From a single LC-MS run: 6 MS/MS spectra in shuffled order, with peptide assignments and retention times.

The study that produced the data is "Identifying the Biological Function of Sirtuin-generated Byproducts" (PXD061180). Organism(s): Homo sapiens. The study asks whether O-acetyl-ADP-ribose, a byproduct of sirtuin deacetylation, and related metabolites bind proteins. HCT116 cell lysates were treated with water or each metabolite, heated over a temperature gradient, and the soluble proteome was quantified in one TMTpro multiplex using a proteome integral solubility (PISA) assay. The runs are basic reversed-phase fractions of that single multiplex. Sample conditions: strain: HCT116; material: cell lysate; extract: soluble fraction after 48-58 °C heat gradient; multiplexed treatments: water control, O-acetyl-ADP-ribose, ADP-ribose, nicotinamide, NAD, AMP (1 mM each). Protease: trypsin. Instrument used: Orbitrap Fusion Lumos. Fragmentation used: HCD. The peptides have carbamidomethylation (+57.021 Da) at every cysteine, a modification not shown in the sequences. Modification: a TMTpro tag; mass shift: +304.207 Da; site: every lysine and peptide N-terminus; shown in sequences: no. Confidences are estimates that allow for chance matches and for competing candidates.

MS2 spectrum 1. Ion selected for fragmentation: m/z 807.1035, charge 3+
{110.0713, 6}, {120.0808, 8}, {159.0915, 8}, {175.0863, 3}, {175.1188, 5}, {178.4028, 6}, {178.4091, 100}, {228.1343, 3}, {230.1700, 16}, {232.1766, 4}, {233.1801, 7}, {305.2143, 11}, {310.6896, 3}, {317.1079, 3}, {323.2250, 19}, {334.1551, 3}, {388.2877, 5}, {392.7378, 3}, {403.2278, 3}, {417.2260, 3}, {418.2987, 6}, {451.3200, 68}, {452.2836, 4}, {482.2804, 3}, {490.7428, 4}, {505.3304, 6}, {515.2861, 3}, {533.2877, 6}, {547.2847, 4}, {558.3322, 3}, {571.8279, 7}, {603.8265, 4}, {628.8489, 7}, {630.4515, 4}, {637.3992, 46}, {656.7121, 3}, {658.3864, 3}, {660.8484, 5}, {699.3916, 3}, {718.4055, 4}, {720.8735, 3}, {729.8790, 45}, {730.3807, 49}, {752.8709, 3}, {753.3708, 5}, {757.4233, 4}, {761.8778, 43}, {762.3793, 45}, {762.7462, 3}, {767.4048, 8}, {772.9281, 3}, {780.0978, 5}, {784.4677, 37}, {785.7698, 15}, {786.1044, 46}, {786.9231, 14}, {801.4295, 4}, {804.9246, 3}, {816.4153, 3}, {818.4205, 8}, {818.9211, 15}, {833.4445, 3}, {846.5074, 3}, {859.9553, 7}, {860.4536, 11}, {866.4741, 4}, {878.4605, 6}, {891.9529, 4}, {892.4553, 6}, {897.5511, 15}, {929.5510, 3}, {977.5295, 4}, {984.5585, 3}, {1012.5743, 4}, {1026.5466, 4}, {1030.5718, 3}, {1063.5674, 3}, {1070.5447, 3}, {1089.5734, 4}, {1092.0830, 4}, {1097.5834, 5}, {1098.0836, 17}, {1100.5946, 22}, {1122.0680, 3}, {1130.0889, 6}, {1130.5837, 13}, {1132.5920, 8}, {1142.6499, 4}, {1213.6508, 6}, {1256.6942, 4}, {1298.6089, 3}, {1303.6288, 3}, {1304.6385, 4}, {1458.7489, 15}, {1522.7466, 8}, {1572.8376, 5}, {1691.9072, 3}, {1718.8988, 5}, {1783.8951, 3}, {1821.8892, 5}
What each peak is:
mz,ion
451.3200,y1
637.3992,y2
784.4677,y3
392.7378,y3++
897.5511,y4
1012.5743,y5
1213.6508,y7
833.4445,b4
417.2260,b4++
490.7428,b5++
547.2847,b6++
603.8265,b7++
660.8484,b8++
1522.7466,b10
761.8778,b10++
818.4205,b11++
891.9529,b12++
310.6896,y2-NH3++
558.3322,b2-NH3
816.4153,b4-NH3
1142.6499,b7-CH4SO
1256.6942,b8-CH4SO
1458.7489,b10-CH4SO
752.8709,b10-H2O++
753.3708,b10-NH3++
1718.8988,b12-CH4SO
785.7698,prec-CH4SO+++
801.4295,prec-NH3+++
317.1079,internal NSD
120.0808,imm(F)
159.0915,imm(W)
305.2143,tag ion
762.3793,b10++ M+1
818.9211,b11++ M+1
892.4553,b12++ M+1
Putative IDs:
1. NREEM(ox)LLNSDIFWK (confidence 99%)
RT: 71.8 min

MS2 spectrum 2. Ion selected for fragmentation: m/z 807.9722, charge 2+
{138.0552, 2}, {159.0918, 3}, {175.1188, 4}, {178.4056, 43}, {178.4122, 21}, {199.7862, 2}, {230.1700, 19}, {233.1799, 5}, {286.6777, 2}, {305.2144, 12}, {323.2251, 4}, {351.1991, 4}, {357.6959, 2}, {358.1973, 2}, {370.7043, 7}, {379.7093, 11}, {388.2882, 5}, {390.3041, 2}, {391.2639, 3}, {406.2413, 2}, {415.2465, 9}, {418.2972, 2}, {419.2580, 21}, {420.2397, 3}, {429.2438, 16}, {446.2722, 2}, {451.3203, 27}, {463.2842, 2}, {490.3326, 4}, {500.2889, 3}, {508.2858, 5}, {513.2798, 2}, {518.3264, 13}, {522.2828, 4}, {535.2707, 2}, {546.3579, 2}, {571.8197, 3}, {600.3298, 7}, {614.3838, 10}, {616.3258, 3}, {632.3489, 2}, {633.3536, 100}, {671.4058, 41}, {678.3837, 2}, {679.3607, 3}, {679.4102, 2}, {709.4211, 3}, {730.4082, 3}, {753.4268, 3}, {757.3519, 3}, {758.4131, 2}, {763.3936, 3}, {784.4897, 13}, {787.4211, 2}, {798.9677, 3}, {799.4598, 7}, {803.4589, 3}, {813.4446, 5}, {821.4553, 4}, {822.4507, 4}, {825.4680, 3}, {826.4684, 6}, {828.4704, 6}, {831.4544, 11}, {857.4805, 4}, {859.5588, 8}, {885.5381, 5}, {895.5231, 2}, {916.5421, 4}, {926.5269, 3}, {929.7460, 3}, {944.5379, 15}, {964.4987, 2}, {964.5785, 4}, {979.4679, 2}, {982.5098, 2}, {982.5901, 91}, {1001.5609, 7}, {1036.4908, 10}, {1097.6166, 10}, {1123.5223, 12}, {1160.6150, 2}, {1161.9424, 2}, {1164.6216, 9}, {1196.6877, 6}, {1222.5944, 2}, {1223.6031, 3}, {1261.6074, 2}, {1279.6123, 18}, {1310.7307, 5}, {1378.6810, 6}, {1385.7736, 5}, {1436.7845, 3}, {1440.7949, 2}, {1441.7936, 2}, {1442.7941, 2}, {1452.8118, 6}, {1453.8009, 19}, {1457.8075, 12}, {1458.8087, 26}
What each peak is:
mz,ion
451.3203,y1
614.3838,y2
671.4058,y3
784.4897,y4
885.5381,y5
982.5901,y6
1097.6166,y7
1196.6877,y8
419.2580,b1
518.3264,b2
633.3536,b3
730.4082,b4
831.4544,b5
944.5379,b6
1001.5609,b7
1164.6216,b8
964.5785,y6-H2O
616.3258,b3-NH3
813.4446,b5-H2O
926.5269,b6-H2O
391.2639,a1
490.3326,a2
803.4589,a5
916.5421,a6
798.9677,prec-H2O++
799.4598,prec-NH3++
305.2144,tag ion
Putative IDs:
1. NVDPTIGYK (confidence 99%)
RT: 27.6 min

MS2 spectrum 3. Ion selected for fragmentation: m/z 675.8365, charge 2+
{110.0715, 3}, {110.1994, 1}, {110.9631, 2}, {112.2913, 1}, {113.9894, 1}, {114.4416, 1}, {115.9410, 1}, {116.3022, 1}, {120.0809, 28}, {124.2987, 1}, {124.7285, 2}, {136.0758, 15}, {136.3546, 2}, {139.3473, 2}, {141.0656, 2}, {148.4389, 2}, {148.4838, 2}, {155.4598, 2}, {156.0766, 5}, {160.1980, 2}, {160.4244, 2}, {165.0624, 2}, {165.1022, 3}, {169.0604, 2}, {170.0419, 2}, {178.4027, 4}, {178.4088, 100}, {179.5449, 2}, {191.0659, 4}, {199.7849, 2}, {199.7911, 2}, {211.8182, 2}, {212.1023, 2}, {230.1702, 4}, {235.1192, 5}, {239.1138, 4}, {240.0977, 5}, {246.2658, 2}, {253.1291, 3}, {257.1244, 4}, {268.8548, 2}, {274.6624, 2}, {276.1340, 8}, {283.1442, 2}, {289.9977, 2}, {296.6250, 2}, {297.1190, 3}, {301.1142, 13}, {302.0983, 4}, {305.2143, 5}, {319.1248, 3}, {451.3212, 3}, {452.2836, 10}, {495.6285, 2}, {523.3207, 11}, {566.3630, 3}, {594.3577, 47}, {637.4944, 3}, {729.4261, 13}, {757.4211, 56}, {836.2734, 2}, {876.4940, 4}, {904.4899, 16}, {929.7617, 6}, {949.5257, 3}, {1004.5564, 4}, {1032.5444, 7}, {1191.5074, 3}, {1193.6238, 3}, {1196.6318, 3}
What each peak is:
mz,ion
191.0659,y2
319.1248,y3
452.2836,b1
523.3207,b2
594.3577,b3
757.4211,b4
904.4899,b5
1032.5444,b6
301.1142,y3-H2O
302.0983,y3-NH3
566.3630,a3
729.4261,a4
876.4940,a5
1004.5564,a6
257.1244,internal QQ
276.1340,internal FQ
120.0809,imm(F)
136.0758,imm(Y)
305.2143,tag ion
Putative IDs:
1. FAAYFQQGD (confidence 99%)
RT: 55.3 min

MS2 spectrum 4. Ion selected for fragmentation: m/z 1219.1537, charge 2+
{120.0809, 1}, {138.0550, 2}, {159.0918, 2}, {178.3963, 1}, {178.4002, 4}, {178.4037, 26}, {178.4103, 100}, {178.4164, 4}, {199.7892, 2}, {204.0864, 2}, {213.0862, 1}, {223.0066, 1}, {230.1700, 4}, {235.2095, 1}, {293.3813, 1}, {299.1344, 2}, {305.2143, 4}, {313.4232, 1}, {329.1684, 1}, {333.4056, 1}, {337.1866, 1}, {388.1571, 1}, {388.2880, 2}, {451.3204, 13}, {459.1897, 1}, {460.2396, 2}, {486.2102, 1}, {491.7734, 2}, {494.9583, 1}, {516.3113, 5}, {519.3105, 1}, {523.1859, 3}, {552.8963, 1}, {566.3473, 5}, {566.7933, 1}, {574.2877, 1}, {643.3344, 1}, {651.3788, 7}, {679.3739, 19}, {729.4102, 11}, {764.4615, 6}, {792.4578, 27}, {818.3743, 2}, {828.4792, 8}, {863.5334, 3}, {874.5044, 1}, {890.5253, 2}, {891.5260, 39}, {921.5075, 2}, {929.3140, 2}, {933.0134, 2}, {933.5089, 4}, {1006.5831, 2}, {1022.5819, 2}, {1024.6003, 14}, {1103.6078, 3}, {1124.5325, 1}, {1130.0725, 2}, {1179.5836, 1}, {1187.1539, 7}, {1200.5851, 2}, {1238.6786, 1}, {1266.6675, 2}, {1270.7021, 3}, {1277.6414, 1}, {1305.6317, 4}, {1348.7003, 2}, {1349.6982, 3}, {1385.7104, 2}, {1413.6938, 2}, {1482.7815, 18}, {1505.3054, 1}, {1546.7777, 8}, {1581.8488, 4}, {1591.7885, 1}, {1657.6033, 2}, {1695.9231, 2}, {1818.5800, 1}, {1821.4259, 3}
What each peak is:
mz,ion
451.3204,y1
566.3473,y2
729.4102,y3
828.4792,y4
1024.6003,y6
1546.7777,y10
516.3113,b2
679.3739,b3
792.4578,b4
891.5260,b5
1103.6078,b7
1266.6675,b8
1413.6938,b9
1006.5831,y6-H2O
1270.7021,y8-CH4SO
1482.7815,y10-CH4SO
1581.8488,y11-CH4SO
874.5044,b5-NH3
1349.6982,b9-CH4SO
651.3788,a3
764.4615,a4
863.5334,a5
1238.6786,a8
1385.7104,a9
1187.1539,prec-CH4SO++
523.1859,internal PDYM(ox)
574.2877,internal PVVYD
305.2143,tag ion
Putative IDs:
1. PNYIVPDYM(ox)PVVYDK (confidence 99%)
RT: 69.8 min

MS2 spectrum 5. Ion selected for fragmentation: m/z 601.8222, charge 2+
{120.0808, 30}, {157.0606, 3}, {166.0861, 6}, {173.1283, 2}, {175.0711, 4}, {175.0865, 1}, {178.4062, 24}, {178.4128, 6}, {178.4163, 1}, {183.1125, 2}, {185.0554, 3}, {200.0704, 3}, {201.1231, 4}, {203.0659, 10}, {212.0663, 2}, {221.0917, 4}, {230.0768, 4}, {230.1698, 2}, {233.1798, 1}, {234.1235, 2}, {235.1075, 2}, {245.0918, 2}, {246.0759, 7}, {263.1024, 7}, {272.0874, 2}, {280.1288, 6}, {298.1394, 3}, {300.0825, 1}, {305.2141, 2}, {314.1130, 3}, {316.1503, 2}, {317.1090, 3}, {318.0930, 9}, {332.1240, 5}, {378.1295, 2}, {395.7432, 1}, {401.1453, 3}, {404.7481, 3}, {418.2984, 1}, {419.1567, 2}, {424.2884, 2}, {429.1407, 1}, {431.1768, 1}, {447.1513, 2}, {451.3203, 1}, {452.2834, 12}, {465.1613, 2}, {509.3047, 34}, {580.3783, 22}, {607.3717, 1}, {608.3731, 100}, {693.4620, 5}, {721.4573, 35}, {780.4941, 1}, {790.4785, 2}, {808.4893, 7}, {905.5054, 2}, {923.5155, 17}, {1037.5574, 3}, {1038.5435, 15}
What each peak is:
mz,ion
166.0861,y1
280.1288,y2
452.2834,b1
509.3047,b2
608.3731,b3
721.4573,b4
808.4893,b5
923.5155,b6
1037.5574,b7
263.1024,y2-NH3
378.1295,y3-NH3
465.1613,y4-NH3
790.4785,b5-H2O
905.5054,b6-H2O
424.2884,a1
580.3783,a3
693.4620,a4
780.4941,a5
173.1283,internal LS-CO
175.0711,internal SD-CO
183.1125,internal LS-H2O
185.0554,internal SD-H2O
201.1231,internal LS
203.0659,internal SD
230.0768,internal DN
298.1394,internal LSD-H2O
316.1503,internal LSD
317.1090,internal SDN
120.0808,imm(F)
305.2141,tag ion
Putative IDs:
1. FGVLSDNF (confidence 99%)
RT: 81.8 min

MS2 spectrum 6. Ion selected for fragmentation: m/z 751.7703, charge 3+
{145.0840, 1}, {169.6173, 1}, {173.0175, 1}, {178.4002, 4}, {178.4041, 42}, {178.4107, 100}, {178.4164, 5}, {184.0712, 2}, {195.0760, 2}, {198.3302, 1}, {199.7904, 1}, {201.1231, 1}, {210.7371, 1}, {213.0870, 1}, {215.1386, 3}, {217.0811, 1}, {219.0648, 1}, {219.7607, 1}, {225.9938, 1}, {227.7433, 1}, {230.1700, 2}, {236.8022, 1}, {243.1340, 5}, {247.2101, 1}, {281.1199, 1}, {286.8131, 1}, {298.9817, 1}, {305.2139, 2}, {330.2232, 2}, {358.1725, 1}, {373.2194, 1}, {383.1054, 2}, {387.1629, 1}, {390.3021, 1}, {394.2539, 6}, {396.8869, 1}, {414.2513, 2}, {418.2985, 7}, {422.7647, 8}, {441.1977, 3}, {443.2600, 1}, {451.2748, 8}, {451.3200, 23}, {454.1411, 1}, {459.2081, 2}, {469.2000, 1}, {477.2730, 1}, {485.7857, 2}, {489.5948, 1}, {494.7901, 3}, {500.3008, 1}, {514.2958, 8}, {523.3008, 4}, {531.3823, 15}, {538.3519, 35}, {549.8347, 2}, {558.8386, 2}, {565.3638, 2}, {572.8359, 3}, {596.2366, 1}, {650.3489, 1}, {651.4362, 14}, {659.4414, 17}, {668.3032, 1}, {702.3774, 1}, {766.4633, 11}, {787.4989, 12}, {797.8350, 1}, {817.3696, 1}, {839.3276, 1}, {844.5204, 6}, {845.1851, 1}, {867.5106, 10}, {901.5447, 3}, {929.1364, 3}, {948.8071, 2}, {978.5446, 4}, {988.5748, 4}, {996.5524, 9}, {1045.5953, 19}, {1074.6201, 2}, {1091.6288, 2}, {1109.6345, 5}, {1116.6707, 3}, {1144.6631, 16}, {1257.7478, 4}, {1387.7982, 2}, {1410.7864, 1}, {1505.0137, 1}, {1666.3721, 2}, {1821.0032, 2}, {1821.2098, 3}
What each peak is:
mz,ion
451.3200,y1
538.3519,y2
651.4362,y3
766.4633,y4
867.5106,y5
996.5524,y6
1109.6345,y7
418.2985,b1
531.3823,b2
659.4414,b3
787.4989,b4
844.5204,b5
901.5447,b6
988.5748,b7
1045.5953,b8
1144.6631,b9
1257.7478,b10
978.5446,y6-H2O
1091.6288,y7-H2O
390.3021,a1
1116.6707,a9
201.1231,internal LS
215.1386,internal IE-CO
217.0811,internal TD
243.1340,internal IE
459.2081,internal IETD
305.2139,tag ion
Putative IDs:
1. LLQQGGSGVIETDLSK (confidence 99%)
RT: 64.7 min